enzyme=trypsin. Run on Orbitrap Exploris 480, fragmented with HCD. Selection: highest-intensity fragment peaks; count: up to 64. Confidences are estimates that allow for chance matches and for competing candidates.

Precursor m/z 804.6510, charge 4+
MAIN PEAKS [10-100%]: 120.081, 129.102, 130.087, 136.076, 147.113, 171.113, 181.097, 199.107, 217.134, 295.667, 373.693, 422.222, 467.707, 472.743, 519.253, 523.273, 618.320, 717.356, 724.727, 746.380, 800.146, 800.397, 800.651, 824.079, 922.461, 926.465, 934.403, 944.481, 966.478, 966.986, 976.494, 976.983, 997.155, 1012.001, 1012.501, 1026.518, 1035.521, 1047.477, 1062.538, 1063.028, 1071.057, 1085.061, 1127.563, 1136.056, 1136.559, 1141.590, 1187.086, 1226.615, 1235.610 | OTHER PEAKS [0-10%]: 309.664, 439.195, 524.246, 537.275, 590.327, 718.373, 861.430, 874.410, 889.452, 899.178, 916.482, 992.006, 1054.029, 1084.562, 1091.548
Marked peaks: F immonium at 120.081; y1-H2O at 129.102; y1-NH3 at 130.087; Y immonium at 136.076; y1 at 147.113; internal LG at 171.113; internal PT-H2O at 181.097; internal PT at 199.107; b6^2 at 309.664; b7^2 at 373.693; y4 at 422.222; y8^2 at 439.195; y9^2 at 467.707; b9^2 at 472.743; b5 at 519.253; y5 at 523.273; y10^2 at 524.246; b10-H2O^2 at 537.275; a6 at 590.327; b6 at 618.320; y7 at 717.356; b7 at 746.380; precursor-H2O^4 at 800.146; precursor-NH3^4 at 800.397; precursor-NH3^4 isotope at 800.651; y23^3 at 824.079; a9 at 916.482; b9-H2O at 926.465; y9 at 934.403; b9 at 944.481; y18^2 at 976.983; b18^2 at 992.006; y19^2 at 1012.501; b19-H2O^2 at 1026.518; b19^2 at 1035.521; y10 at 1047.477; y20-H2O^2 at 1054.029; y20^2 at 1063.028; b20^2 at 1085.061; b10 at 1091.548; y21-H2O^2 at 1127.563; y21^2 at 1136.559; b21^2 at 1141.590; y22^2 at 1187.086; y23-H2O^2 at 1226.615; y23^2 at 1235.610
Peptide call: SSRTSVQPTFTASQ(+0.98)YRALSVLGC(+57.02)GHTSSTK - 0.90
PTMs: deamidation on Q14 and carbamidomethylation on C23
Monoisotopic mass: 3214.5677 Da
Mass error: +2.2 ppm
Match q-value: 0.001
Observed mass: 3214.575 Da